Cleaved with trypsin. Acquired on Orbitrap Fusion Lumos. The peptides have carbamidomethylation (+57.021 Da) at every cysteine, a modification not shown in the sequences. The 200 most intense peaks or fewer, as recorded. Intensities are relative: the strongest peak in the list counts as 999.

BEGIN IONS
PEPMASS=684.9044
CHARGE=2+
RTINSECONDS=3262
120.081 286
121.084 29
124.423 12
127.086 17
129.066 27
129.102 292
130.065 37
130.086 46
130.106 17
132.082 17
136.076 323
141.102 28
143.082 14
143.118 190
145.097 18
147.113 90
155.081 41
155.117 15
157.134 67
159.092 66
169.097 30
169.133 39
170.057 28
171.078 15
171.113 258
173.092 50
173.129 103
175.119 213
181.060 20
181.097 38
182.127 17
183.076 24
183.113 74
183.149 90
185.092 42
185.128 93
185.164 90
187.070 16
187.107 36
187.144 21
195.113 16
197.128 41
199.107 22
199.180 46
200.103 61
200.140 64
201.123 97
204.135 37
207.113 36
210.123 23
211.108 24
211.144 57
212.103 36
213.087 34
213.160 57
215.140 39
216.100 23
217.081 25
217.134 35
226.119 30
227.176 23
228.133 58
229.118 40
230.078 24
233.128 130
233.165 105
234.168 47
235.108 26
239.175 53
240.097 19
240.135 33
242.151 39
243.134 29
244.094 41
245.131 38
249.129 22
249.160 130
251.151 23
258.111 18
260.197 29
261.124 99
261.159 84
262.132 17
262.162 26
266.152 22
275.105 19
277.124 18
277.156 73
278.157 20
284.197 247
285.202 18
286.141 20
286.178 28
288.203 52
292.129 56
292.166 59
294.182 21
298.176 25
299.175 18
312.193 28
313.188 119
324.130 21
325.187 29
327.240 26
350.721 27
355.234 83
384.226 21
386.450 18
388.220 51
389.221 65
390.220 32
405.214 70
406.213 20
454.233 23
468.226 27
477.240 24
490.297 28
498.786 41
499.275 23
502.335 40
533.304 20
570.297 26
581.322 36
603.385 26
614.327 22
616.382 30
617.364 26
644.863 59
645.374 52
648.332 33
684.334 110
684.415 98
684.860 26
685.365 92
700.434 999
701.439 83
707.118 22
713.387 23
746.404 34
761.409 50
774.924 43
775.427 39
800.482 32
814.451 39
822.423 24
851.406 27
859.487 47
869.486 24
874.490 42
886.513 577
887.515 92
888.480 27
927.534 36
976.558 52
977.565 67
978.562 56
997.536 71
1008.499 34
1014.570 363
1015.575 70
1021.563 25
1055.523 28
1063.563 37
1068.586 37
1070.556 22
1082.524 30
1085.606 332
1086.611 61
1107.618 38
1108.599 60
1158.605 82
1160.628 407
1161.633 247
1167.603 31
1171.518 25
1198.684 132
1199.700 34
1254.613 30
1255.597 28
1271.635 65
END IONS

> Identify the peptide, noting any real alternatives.
AVLAQWPLTTIR
How sure: almost certain
Alternatives: -

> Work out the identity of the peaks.
y6 700.434 | y7 886.513 | y8 1014.570 | y9 1085.606 | b2 171.113 | b3 284.197 | y1 175.119 | a2 143.118 | y10 1198.684 | int(LAQ) 313.188 | y7 isotope 887.515 | y6 isotope 701.439 | b4 355.234 | y8-17 997.536 | y8 isotope 1015.575 | W immonium 159.092 | y9 isotope 1086.611 | y2 288.203 | y8-18(2+) 498.786 | y9-17 1068.586 | int(PLT) 312.193 | y4 490.297 | y6(2+) 350.721 | a4 327.240 | y5 603.385 | y7-17 869.486 | y8-17(2+) 499.275 | int(PLT-18) 294.182 | b3 isotope 285.202